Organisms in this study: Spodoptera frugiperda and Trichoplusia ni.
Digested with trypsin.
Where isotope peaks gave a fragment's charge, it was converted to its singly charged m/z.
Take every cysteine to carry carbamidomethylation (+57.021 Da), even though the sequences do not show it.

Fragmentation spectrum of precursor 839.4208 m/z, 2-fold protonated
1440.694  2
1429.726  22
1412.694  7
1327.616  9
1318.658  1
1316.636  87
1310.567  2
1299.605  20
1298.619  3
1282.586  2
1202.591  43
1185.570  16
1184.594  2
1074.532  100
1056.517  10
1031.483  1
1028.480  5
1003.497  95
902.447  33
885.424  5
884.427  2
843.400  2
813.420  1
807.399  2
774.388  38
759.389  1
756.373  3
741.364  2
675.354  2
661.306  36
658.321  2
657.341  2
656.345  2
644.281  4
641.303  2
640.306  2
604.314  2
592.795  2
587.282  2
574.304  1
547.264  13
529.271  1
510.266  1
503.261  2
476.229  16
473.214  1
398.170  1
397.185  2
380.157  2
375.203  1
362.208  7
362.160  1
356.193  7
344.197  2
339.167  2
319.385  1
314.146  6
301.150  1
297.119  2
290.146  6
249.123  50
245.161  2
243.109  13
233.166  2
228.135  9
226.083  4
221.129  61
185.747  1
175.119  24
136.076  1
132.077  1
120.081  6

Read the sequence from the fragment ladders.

Precursor (2+) at m/z 839.4208: neutral mass 1676.827 Da.

The y series is read from the C-terminus and starts from water plus a proton (19.018):
y1 175.119: +156.101 = R
y2 290.146: +115.027 = D
y3 476.229: +186.083 = W
y4 547.264: +71.035 = A
y5 661.306: +114.042 = N
y6 774.388: +113.082 = L/I
y7 902.447: +128.059 = Q
y8 1003.497: +101.050 = T
y9 1074.532: +71.035 = A
y10 1202.591: +128.059 = Q
y11 1316.636: +114.045 = N
y12 1429.726: +113.090 = L/I
Beyond the last y ion, up to the whole peptide (MH+): 248.11 = possibly F + T

b ions, from the N-terminus, starting at a proton (1.007):
b2 249.123: +248.116 = possibly F + T
b3 362.208: +113.085 = L/I
b5 604.314: +242.106 = possibly N + Q
b6 675.354: +71.040 = A

Putting the steps together: <248.116>LNQATQLNAWDR. This is not a full sequence. L stands for leucine or isoleucine, which have the same mass.

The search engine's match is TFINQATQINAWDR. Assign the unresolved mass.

TF weighs 248.116, for the gap of 248.116.
The whole peptide comes to 1676.827 Da, against 1676.827 measured.

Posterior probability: 0.99
Peak assignments: y1 at 175.12 | y2 at 290.15 | y3 at 476.23 | y4 at 547.26 | y5 at 661.31 | y6 at 774.39 | y7 at 902.45 | y8 at 1003.50 | y9 at 1074.53 | y10 at 1202.59 | y11 at 1316.64 | y12 at 1429.73 | b2 at 249.12 | b3 at 362.21 | b5 at 604.31 | b6 at 675.35 | y5-NH3 at 644.28 | y6-H2O at 756.37 | y7-H2O at 884.43 | y7-NH3 at 885.42 | y9-H2O at 1056.52 | y10-H2O²⁺ at 592.80 | y11-H2O at 1298.62 | y11-NH3 at 1299.61 | y12-NH3 at 1412.69 | b3-H2O at 344.20 | b5-NH3 at 587.28 | b6-H2O at 657.34 | b6-NH3 at 658.32 | b11-H2O at 1184.59 | a2 at 221.13 | internal-IN at 228.14 | internal-NQ at 243.11 | internal-QAT at 301.15 | internal-NQA at 314.15 | internal-INQ at 356.19 | internal-FIN at 375.20 | internal-FINQ at 503.26 | Imm-F at 120.08